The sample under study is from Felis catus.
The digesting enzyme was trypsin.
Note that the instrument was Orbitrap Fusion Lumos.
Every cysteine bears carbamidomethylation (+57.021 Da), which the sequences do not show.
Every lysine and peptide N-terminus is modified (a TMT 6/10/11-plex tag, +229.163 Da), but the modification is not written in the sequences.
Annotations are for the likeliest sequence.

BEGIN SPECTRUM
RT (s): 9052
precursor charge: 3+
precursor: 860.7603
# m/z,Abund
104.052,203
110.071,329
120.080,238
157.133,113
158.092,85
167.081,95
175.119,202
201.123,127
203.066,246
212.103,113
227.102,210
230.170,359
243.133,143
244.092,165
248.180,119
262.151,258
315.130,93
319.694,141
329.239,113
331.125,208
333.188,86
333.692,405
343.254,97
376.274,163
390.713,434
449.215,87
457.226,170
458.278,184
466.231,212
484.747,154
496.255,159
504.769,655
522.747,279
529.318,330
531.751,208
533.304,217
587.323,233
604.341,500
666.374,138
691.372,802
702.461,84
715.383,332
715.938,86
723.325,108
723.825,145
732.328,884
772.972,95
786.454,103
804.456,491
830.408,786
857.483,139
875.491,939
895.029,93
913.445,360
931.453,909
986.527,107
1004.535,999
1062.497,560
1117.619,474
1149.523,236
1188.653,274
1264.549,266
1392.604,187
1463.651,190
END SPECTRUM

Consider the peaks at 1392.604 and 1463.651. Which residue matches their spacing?
The residue matching the gap of 71.047 is alanine (A), residue mass 71.037.

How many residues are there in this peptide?
Residue count: 22.

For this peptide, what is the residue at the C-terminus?
R, arginine.

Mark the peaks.
175.119: y1 +R, 333.188: y3 +GT, 533.304: y5 +SL, 604.341: y6 +A, 691.372: y7 +S, 804.456: y8 +L, 875.491: y9 +A, 1004.535: y10 +E, 1117.619: y11 +L, 1188.653: y12 +A, 329.239: b1 +V, 458.278: b2 +E, 587.323: b3 +E, 715.383: b4 +Q, 830.408: b5 +D, 931.453: b6 +T, 1062.497: b7 +M, 1149.523: b8 +S, 1264.549: b9 +D, 1392.604: b10 +Q, 1463.651: b11 +A, 158.092: y1-NH3, 857.483: y9-H2O, 986.527: y10-H2O, 913.445: b6-H2O, 201.123: int(LS), 203.066: int(SD), 243.133: int(LE), 244.092: int(QD), 315.130: int(DQA), 331.125: int(SDQ), 104.052: Imm-M, 230.170: cleaved tag

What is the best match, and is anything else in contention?
VEEQDTMSDQALEALSASLGTR, 0.99

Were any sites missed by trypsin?
Zero.

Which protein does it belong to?
Calpastatin (CAST, A0ABI7WUM1), residues 365 to 386.

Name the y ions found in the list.
y1, y3, y5, y6, y7, y8, y9, y10, y11 and y12.